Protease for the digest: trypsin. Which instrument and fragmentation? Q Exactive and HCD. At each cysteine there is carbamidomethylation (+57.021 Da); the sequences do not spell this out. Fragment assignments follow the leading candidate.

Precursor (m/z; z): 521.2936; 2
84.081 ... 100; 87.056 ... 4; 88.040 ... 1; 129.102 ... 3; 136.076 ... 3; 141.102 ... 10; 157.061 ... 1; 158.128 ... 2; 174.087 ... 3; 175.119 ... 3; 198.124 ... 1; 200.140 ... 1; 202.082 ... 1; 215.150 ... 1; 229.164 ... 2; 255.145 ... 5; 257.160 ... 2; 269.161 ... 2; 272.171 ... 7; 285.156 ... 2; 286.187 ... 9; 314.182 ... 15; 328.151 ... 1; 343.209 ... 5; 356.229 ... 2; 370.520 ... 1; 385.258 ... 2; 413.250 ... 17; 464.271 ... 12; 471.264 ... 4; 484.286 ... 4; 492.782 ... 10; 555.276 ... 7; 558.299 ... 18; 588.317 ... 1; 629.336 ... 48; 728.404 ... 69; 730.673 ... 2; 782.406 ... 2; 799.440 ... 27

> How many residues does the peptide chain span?
A total of 9 residues.

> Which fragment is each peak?
- y_1, 175.119
- a_1, 215.150
- y_2-17, 255.145
- y_2, 272.171
- a_2, 286.187
- b_2, 314.182
- y_3, 343.209
- a_3, 385.258
- b_3, 413.250
- y_4, 471.264
- b_4, 484.286
- y_5, 558.299
- y_6, 629.336
- y_7, 728.404
- y_8, 799.440

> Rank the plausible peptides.
K(gg)AVASQAPR (99%)

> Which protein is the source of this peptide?
PCNA-associated factor (Pclaf, Q9CQX4), residues 15 to 23.

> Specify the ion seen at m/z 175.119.
m/z 175.119 is due to y_1, that is, the last residue (R), charge 1+.

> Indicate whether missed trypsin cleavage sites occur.
None present.